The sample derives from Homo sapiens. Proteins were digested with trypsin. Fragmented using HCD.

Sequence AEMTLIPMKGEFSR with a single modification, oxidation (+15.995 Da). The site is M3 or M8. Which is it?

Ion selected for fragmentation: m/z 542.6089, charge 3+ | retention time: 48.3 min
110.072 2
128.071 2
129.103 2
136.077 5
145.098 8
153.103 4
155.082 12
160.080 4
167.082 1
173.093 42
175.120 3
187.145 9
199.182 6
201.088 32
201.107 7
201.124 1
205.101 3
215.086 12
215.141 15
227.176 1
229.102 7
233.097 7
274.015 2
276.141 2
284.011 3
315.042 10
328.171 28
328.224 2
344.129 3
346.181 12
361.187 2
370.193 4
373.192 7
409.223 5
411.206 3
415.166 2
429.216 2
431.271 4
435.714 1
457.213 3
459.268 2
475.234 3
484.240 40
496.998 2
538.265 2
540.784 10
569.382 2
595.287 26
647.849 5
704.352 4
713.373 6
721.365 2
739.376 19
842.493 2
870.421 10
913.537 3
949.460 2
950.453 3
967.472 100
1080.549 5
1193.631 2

The site that agrees with y8^2 at 484.240, y7 at 870.421 and y8 at 967.472 is M8 and not M3. The modification is on M8: AEMTLIPM[Oxidation]KGEFSR.

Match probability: 0.99
Identified fragments: 175.120 = y1 +R; 409.223 = y3 +FS; 538.265 = y4 +E; 595.287 = y5 +G; 870.421 = y7 +M[Oxidation]K; 435.714 = y7^2; 967.472 = y8 +P; 484.240 = y8^2; 1080.549 = y9 +I; 540.784 = y9^2; 647.849 = y11^2 +TL; 713.373 = y12^2 +M; 201.088 = b2 +AE; 949.460 = y8-H2O; 950.453 = y8-NH3; 475.234 = y8-H2O^2; 415.166 = b4-H2O; 173.093 = a2; 187.145 = internal TL-CO; 199.182 = internal LI-CO; 205.101 = internal MT-CO; 215.086 = internal MT-H2O; 215.141 = internal TL; 227.176 = internal LI; 233.097 = internal MT; 276.141 = internal M[Oxidation]K; 328.171 = internal MTL-H2O; 328.224 = internal TLI; 346.181 = internal MTL; 373.192 = internal PM[Oxidation]K; 459.268 = internal MTLI